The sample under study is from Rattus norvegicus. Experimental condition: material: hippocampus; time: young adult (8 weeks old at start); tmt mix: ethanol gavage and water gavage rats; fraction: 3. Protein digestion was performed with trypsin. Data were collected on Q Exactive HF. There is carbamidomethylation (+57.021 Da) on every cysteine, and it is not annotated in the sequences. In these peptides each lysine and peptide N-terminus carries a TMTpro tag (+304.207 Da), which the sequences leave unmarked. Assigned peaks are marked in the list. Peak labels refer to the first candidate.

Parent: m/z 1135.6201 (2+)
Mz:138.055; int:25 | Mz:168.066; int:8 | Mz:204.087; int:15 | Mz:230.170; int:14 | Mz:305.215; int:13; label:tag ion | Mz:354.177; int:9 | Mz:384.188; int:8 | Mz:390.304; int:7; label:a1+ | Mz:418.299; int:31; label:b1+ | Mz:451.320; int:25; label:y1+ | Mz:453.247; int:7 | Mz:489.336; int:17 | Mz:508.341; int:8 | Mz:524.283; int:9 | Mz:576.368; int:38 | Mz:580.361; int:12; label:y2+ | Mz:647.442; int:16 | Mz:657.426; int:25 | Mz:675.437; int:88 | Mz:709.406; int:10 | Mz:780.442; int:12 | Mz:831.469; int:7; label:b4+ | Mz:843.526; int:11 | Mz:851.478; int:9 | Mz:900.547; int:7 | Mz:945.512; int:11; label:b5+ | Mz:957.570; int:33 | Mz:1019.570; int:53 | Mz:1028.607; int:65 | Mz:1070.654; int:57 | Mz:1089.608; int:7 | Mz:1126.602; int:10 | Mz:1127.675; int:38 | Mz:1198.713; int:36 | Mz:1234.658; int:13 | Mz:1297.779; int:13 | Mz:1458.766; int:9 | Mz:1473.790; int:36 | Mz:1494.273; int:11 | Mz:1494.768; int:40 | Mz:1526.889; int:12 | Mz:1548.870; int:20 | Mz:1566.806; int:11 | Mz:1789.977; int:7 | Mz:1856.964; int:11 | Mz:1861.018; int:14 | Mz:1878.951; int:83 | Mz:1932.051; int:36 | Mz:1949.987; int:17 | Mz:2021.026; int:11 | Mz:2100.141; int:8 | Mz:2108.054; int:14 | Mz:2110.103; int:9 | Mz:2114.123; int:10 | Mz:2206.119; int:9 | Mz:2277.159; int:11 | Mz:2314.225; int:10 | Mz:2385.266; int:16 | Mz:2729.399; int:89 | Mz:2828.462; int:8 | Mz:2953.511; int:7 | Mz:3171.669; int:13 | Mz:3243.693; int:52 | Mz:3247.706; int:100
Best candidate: LEFHNIETGIMTEK
Chance of being right: 0.90
Other candidates: none
Modified residues: only the fixed ones; Molecular formula: C89[13C]14H166N20[15N]4O30S; Theoretical neutral mass: 2269.2273 Da; Precursor neutral mass: 2269.226 Da; Residues whose order the peaks leave open: E2-H4, I6-T12